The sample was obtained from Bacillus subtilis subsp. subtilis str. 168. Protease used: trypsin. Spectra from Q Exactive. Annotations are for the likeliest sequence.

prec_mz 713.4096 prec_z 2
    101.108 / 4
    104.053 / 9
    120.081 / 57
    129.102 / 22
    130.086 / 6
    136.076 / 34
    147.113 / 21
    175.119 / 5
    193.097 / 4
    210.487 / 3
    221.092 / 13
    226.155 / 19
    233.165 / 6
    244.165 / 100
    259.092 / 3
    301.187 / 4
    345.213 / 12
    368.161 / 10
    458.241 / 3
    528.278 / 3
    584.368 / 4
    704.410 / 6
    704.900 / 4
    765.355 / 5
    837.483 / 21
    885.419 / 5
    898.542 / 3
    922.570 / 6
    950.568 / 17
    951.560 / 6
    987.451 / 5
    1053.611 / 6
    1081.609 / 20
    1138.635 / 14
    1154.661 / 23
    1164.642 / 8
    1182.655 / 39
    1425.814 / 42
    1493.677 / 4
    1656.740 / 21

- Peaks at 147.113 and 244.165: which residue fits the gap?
  The difference is 97.052, which corresponds to proline (P), residue mass 97.053.

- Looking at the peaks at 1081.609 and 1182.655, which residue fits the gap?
  A residue mass of 101.048, that of threonine (T), matches the observed gap of 101.046.

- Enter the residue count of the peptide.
  The peptide is 12 residues long.

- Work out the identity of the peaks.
  147.113 = y1 +K; 244.165 = y2 +P; 345.213 = y3 +T; 898.542 = y8; 584.368 = y10^2 +IR; 259.092 = b2 +EE; 528.278 = b4 +IR; 837.483 = b7 +PLV; 950.568 = b8 +I; 1081.609 = b9 +M; 1182.655 = b10 +T; 129.102 = y1-H2O; 130.086 = y1-NH3; 226.155 = y2-H2O; 458.241 = y4-H2O; 1164.642 = b10-H2O; 922.570 = a8; 1053.611 = a9; 1154.661 = a10; 704.410 = precursor-H2O^2; 704.900 = precursor-NH3^2; 1425.814 = precursor; 101.108 = imm(K); 104.053 = imm(M)

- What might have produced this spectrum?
  1) EEIRPLVIMTPK [0.99]